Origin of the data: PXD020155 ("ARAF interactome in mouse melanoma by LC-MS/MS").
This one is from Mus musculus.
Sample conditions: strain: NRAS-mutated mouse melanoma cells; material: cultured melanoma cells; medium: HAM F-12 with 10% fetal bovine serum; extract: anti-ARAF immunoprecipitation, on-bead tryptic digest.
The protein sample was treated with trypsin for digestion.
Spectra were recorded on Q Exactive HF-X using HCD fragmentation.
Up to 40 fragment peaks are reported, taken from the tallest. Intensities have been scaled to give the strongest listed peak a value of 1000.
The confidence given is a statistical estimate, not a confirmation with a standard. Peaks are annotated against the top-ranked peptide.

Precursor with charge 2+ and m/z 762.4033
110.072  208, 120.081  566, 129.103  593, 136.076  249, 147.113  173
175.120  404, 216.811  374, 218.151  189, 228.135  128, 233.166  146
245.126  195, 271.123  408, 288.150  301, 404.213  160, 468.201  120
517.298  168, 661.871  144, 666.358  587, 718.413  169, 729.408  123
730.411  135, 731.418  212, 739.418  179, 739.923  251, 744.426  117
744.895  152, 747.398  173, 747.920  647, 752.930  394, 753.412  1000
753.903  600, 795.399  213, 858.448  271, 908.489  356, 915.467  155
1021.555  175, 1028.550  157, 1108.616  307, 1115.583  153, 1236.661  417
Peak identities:
y1: 175.120
y6: 666.358
y7: 795.399
y8: 908.489
y9: 1021.555
y10: 1108.616
y11: 1236.661
b2: 288.150
b6: 729.408
b7: 858.448
b8: 915.467
b9: 1028.550
b10: 1115.583
y2-NH3: 245.126
b2-NH3: 271.123
p-H2O^2: 753.412
p-NH3^2: 753.903
immonium F: 120.081
Hits: {"MRQSILEGLSFSR": "99%"}
Elemental formula: C65H110N20O20S; Precursor mass error: -0.4 ppm; Explained intensity: 56%; Cleavages seen: 10 of 12; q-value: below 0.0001; Taxon: Mus musculus